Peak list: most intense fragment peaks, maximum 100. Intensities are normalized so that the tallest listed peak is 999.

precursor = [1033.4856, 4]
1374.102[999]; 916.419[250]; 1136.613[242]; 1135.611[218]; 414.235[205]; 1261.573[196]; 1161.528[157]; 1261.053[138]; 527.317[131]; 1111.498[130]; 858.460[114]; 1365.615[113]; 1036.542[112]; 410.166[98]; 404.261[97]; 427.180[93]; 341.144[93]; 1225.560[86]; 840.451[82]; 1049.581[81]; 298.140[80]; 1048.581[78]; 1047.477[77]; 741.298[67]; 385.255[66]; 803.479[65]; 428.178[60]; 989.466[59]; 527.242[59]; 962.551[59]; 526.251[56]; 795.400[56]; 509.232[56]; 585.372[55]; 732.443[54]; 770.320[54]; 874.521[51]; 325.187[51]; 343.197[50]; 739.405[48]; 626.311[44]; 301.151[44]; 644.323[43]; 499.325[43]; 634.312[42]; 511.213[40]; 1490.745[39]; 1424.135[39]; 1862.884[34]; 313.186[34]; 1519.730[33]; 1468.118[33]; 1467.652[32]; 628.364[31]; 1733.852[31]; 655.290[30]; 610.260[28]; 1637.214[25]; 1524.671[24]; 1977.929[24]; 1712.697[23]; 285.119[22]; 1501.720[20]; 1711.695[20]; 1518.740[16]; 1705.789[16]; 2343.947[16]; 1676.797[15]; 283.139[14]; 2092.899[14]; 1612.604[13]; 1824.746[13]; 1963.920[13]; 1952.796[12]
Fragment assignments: 404.261 y(3) +KTR; 795.400 y(6) +FED; 1036.542 y(8) +LQ; 1135.611 y(9) +V; 1490.745 y(12) +MSH; 1676.797 y(13) +W; 1733.852 y(14) +G; 1862.884 y(15) +E; 1977.929 y(16) +D; 989.466 y(16)²⁺; 2092.899 y(17) +D; 1111.498 y(18)²⁺ +E; 1225.560 y(20)²⁺ +EV; 1261.053 y(21)²⁺ +A; 1374.102 y(23)²⁺ +PE; 916.419 y(23)³⁺; 1637.214 y(28)²⁺; 343.197 b(3) +LTQ; 414.235 b(4) +A; 527.317 b(5) +I; 628.364 b(6) +T; 858.460 b(8) +ET; 1365.615 y(23)-NH3²⁺; 325.187 b(3)-H2O; 739.405 b(7)-H2O; 840.451 b(8)-H2O; 499.325 a(5); 283.139 int(TQA-H2O); 298.140 int(PEA); 301.151 int(TQA); 313.186 int(QAI); 341.144 int(PEN); 427.180 int(PEAE); 428.178 int(PENS); 526.251 int(PEAEV); 527.242 int(PENSV); 655.290 int(PEAEVE); 1136.613 y(9) iso1
First choice: LTQAITETPENSVPEAEVEDDEGWMSHVLQFEDKTR (confidence 0.99)
Mods: none | Molecular formula: C177H272N46O66S | Calculated monoisotopic mass: 4129.9062 Da | Mass error: +1.7 ppm | Share of listed intensity explained: 70% | Backbone bonds with an ion: 19 of 35 | Source protein: Spliceosome-associated protein CWC27 homolog (Cwc27, Q3TKY6) | Residues the ladder does not order: L1-Q3, E7-T8, P9-V13, P14-E15, E17-V18, M25-H27, L29-Q30, F31-D33, K34-R36
Another precursor seems to contribute: SGTIESGGVLKTEDGSWSGISSSAAFSIIPR, charge 3, m/z 1032.86; its peaks: 385.255 y(3); 585.372 y(5); 732.443 y(6); 803.479 y(7); 1048.581 y(10)

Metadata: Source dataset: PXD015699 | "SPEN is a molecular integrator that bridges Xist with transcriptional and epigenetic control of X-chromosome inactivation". The origin of the sample is Mus musculus. Sample details: material: nuclear extract; extract: GFP-trap immunoprecipitate. The proteins had been digested by trypsin. Mass spectrometer Q Exactive HF-X, fragmentation HCD.